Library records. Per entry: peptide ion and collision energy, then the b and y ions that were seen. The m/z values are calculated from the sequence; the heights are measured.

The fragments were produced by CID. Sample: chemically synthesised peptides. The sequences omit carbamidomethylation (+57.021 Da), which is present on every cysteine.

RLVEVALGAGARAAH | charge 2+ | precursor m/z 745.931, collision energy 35
227.114 [2%] y2
270.192 [2%] b2
298.151 [3%] y3
327.178 [1%] y7^2
369.261 [5%] b3
391.250 [1%] b7^2
412.230 [1%] y9^2
419.761 [2%] b8^2
454.252 [2%] y4
455.279 [2%] b9^2
497.283 [1%] y11^2
498.303 [23%] b4
519.309 [2%] b11^2
525.289 [20%] y5
582.311 [7%] y6
597.359 [46%] b12^2
597.372 [46%] b5
611.339 [6%] y13^2
632.878 [15%] b13^2
653.348 [4%] y7
668.396 [100%] b14^2
668.409 [100%] b6
710.369 [16%] y8
781.493 [10%] b7
823.453 [8%] y9
838.515 [6%] b8
894.490 [10%] y10
909.552 [11%] b9
966.573 [9%] b10
993.559 [27%] y11
1037.610 [7%] b11
1122.601 [5%] y12
1193.711 [1%] b12
1221.670 [10%] y13
1264.748 [1%] b13
1334.754 [14%] y14
1335.786 [11%] b14

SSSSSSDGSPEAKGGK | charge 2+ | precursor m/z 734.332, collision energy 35
261.156 [17%] y3
262.103 [4%] b3
349.135 [4%] b4
389.251 [15%] y4
436.167 [3%] b5
460.288 [22%] y5
523.199 [1%] b6
560.267 [16%] y12^2
589.330 [3%] y6
603.784 [16%] y13^2
632.768 [5%] b14^2
638.226 [34%] b7
647.299 [66%] y14^2
661.279 [7%] b15^2
686.383 [98%] y7
690.815 [23%] y15^2
773.415 [15%] y8
782.280 [16%] b9
830.437 [100%] y9
945.464 [24%] y10
1008.375 [5%] b11
1032.496 [35%] y11
1079.412 [9%] b12
1119.528 [21%] y12
1206.560 [5%] y13
1207.507 [10%] b13
1264.529 [4%] b14
1293.592 [7%] y14
1321.550 [7%] b15

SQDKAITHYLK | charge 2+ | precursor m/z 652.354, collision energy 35
216.098 [6%] b2
260.197 [5%] y2
322.174 [1%] b6^2
331.125 [9%] b3
331.187 [9%] y5^2
423.248 [11%] y7^2
423.260 [11%] y3
441.227 [7%] b8^2
459.220 [6%] b4
487.295 [11%] y8^2
522.759 [21%] b9^2
530.257 [10%] b5
544.809 [16%] y9^2
560.319 [10%] y4
579.301 [29%] b10^2
643.341 [100%] b6
661.367 [20%] y5
744.389 [5%] b7
774.451 [22%] y6
845.488 [37%] y7
881.448 [14%] b8
973.583 [13%] y8
1044.511 [16%] b9
1088.610 [16%] y9
1157.595 [14%] b10

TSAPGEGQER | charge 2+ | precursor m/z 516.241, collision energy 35
175.119 [8%] y1
189.087 [1%] b2
260.124 [3%] b3
304.162 [1%] y2
309.646 [1%] y5^2
338.156 [1%] y6^2
357.177 [3%] b4
386.683 [100%] y7^2
422.201 [69%] y8^2
465.717 [7%] y9^2
489.242 [13%] y4
543.241 [4%] b6
600.262 [2%] b7
618.284 [2%] y5
675.306 [6%] y6
728.321 [3%] b8
772.358 [58%] y7
843.396 [5%] y8
857.364 [4%] b9